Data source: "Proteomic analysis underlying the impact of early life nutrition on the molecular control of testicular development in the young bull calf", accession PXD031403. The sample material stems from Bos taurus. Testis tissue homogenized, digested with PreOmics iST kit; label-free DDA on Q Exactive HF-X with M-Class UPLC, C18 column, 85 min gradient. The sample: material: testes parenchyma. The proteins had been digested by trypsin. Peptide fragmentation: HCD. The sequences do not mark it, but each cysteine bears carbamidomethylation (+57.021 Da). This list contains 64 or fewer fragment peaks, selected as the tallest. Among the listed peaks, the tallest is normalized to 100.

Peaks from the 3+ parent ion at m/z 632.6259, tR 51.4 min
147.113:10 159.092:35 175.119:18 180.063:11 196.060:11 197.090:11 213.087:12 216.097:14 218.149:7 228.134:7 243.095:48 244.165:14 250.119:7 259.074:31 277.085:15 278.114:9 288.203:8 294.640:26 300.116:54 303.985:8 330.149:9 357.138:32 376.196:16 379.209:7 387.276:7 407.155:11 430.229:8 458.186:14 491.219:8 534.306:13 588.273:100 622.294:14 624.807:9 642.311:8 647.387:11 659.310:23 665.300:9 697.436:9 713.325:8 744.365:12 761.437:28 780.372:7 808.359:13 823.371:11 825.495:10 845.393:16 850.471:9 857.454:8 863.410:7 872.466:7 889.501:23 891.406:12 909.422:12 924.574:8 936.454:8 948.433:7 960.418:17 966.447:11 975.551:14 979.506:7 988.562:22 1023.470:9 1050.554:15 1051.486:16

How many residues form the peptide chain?
A total of 17 residues.

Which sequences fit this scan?
  EHNGQVTGIDWAPDSNR [0.99]

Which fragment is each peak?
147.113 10 unknown
159.092 35 imm. W
175.119 18 y1
180.063 11 unknown
196.060 11 unknown
197.090 11 unknown
213.087 12 unknown
216.097 14 unknown
218.149 7 unknown
228.134 7 unknown
243.095 48 unknown
244.165 14 unknown
250.119 7 unknown
259.074 31 unknown
277.085 15 unknown
278.114 9 unknown
288.203 8 unknown
294.640 26 y5^2
300.116 54 int PDS
303.985 8 unknown
330.149 9 unknown
357.138 32 unknown
376.196 16 y3
379.209 7 unknown
387.276 7 unknown
407.155 11 unknown
430.229 8 unknown
458.186 14 unknown
491.219 8 y4
534.306 13 unknown
588.273 100 y5
622.294 14 unknown
624.807 9 unknown
642.311 8 unknown
647.387 11 unknown
659.310 23 y6
665.300 9 b6
697.436 9 unknown
713.325 8 unknown
744.365 12 unknown
761.437 28 unknown
780.372 7 unknown
808.359 13 unknown
823.371 11 b8
825.495 10 unknown
845.393 16 y7
850.471 9 unknown
857.454 8 unknown
863.410 7 unknown
872.466 7 unknown
889.501 23 unknown
891.406 12 unknown
909.422 12 unknown
924.574 8 unknown
936.454 8 b9
948.433 7 p^2
960.418 17 y8
966.447 11 unknown
975.551 14 unknown
979.506 7 unknown
988.562 22 unknown
1023.470 9 unknown
1050.554 15 unknown
1051.486 16 b10
Likely also present: EM(+15.99)VQNLM(+15.99)VLR (2+), giving b2 277.085, y2 288.203, y4 534.306, y5 647.387, y6 761.437, y8 988.562